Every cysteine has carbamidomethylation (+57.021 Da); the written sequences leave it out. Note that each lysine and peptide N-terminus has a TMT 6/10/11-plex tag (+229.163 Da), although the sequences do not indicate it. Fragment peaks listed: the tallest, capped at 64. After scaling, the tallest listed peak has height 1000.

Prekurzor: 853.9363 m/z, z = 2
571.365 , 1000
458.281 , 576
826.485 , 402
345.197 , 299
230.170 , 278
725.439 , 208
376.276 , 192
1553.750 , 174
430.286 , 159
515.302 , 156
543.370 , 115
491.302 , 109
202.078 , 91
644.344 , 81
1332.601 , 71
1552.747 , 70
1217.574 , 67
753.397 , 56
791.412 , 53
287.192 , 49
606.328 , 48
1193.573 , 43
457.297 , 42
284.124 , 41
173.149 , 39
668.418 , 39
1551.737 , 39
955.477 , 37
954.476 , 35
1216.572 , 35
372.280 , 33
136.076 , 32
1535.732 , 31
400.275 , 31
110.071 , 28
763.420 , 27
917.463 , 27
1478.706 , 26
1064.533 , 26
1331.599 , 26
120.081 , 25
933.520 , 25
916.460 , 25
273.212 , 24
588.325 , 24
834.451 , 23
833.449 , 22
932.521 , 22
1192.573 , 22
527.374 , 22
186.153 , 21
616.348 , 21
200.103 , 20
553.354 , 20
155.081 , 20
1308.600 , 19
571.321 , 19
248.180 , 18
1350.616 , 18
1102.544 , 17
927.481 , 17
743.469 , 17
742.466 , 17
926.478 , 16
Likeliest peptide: GLDEFYFDDK (confident, 99%)
Molecular formula: C74[13C]8H117N13[15N]2O24 | Error: -1.4 ppm | Intensity explained: 27% | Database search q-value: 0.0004 | Residues the ladder does not order: none
Fragment assignments:
571.365 , 1000 unassigned
458.281 , 576 unassigned
826.485 , 402 unassigned
345.197 , 299 unassigned
230.170 , 278 whole tag
725.439 , 208 unassigned
376.276 , 192 y_1
1553.750 , 174 unassigned
430.286 , 159 unassigned
515.302 , 156 b_3
543.370 , 115 unassigned
491.302 , 109 y_2
202.078 , 91 unassigned
644.344 , 81 b_4
1332.601 , 71 unassigned
1552.747 , 70 unassigned
1217.574 , 67 unassigned
753.397 , 56 y_4
791.412 , 53 b_5
287.192 , 49 b_1
606.328 , 48 y_3
1193.573 , 43 unassigned
457.297 , 42 unassigned
284.124 , 41 unassigned
173.149 , 39 unassigned
668.418 , 39 unassigned
1551.737 , 39 unassigned
955.477 , 37 b_6 iso1
954.476 , 35 b_6
1216.572 , 35 b_8
372.280 , 33 a_2
136.076 , 32 imm. Y
1535.732 , 31 unassigned
400.275 , 31 b_2
110.071 , 28 unassigned
763.420 , 27 a_5
917.463 , 27 y_5 iso1
1478.706 , 26 unassigned
1064.533 , 26 unassigned
1331.599 , 26 b_9
120.081 , 25 imm. F
933.520 , 25 unassigned
916.460 , 25 y_5
273.212 , 24 unassigned
588.325 , 24 unassigned
834.451 , 23 unassigned
833.449 , 22 unassigned
932.521 , 22 unassigned
1192.573 , 22 y_7
527.374 , 22 unassigned
186.153 , 21 unassigned
616.348 , 21 a_4
200.103 , 20 unassigned
553.354 , 20 unassigned
155.081 , 20 unassigned
1308.600 , 19 unassigned
571.321 , 19 unassigned
248.180 , 18 unassigned
1350.616 , 18 unassigned
1102.544 , 17 unassigned
927.481 , 17 a_6 iso1
743.469 , 17 unassigned
742.466 , 17 unassigned
926.478 , 16 a_6

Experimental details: The sample material stems from Chryseobacterium sp. P567. Conditions of this sample: strain: WX1; material: cells; time: 24 h; medium: doxycycline degradation medium. The digestion used trypsin. Tandem mass spectra were obtained on Orbitrap Exploris 480 by means of HCD fragmentation.